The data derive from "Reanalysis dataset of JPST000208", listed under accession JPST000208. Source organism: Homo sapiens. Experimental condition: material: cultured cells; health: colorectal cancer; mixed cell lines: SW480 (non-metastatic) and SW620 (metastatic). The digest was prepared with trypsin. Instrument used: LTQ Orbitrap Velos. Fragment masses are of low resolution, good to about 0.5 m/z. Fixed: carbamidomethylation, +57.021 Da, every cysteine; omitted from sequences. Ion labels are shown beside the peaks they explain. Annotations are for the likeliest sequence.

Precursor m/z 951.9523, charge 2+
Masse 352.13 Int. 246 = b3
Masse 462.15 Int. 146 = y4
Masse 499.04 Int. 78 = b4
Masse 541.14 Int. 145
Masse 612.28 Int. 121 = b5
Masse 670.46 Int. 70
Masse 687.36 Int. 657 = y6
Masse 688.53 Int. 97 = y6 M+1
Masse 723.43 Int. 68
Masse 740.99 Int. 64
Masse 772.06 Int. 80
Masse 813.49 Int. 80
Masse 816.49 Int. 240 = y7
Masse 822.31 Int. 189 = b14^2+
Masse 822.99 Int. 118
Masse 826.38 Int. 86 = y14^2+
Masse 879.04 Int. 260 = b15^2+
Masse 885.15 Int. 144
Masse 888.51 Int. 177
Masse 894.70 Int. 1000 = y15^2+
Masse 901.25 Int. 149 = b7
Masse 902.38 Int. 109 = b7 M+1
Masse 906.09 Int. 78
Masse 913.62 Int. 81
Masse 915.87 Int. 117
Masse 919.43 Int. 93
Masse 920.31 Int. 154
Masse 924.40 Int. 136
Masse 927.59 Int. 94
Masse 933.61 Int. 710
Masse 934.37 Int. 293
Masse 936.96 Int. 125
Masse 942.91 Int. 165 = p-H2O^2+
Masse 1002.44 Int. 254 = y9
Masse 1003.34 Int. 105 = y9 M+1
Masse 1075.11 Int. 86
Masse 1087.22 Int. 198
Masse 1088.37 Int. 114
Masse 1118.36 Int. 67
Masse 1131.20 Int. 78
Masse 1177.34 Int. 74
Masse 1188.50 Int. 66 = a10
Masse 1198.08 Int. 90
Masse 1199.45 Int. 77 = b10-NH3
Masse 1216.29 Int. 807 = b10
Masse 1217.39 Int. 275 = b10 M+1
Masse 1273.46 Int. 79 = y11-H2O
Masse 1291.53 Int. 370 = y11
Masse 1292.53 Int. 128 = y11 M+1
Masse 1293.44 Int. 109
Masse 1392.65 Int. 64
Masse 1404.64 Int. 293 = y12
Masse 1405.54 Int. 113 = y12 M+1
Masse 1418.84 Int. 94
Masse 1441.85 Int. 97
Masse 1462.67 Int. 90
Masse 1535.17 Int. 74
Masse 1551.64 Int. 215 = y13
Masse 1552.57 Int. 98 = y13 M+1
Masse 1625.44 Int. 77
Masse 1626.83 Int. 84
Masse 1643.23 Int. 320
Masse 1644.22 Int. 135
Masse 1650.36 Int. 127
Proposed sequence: DHVFLCEGEEPKSDLK, 99%
PTMs: only the fixed ones; Formula: C82H127N21O29S; Calculated mass: 1901.8829 Da; Precursor mass error: +3.7 ppm; Share of listed intensity explained: 57%; Backbone bonds with an ion: 11 of 15; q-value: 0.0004; Source protein: Jupiter microtubule associated homolog 2 (JPT2, Q9H910); Protein positions: 113-128; Order not shown by the fragments: C6-E7, G8-E9, P11-K12, S13-D14